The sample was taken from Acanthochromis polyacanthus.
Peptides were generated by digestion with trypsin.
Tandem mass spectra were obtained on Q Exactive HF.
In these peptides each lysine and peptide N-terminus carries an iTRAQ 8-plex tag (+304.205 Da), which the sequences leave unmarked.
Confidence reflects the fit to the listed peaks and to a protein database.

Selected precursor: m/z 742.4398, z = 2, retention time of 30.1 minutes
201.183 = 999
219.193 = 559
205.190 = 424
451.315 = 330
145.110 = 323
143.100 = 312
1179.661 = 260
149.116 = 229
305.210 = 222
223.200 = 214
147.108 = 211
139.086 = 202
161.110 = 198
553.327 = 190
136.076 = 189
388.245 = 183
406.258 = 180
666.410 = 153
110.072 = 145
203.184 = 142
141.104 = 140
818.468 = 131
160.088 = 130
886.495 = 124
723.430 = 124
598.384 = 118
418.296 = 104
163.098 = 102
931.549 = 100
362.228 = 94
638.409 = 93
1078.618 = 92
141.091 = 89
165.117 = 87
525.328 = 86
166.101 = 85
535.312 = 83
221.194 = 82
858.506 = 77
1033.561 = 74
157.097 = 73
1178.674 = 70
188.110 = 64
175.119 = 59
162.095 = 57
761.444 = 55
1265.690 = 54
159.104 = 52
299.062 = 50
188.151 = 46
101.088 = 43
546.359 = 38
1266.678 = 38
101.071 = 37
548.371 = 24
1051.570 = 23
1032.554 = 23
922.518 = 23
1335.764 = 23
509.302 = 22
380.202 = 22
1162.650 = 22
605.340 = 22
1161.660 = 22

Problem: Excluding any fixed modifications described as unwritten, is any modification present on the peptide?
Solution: None to report.

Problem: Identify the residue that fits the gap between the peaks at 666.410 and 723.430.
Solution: Measured gap 57.020 versus residue mass 57.021: a match to glycine (G).

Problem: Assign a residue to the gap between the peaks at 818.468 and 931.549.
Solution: The residue matching the gap of 113.081 is leucine or isoleucine (L/I), residue mass 113.084.

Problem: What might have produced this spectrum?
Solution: TFLGYFK, secure

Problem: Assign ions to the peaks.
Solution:
  136.076 Imm-Y
  305.210 cleaved tag
  406.258 b(1)
  451.315 y(1)
  525.328 a(2)
  535.312 b(2)-18
  553.327 b(2)
  598.384 y(2)
  638.409 a(3)
  666.410 b(3)
  723.430 b(4)
  761.444 y(3)
  818.468 y(4)
  886.495 b(5)
  931.549 y(5)
  1033.561 b(6)
  1078.618 y(6)

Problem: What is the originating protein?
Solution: Gelsolin (GSN, Q3SX14, Bos taurus), residues 105 to 111; it is shared, with other genes numbering 3.

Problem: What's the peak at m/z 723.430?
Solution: Assignment for m/z 723.430: b(4), i.e. the first 4 residues (TFLG), charge 1+.

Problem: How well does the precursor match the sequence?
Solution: Compared with the calculated m/z (742.4421), the error amounts to -3.1 ppm.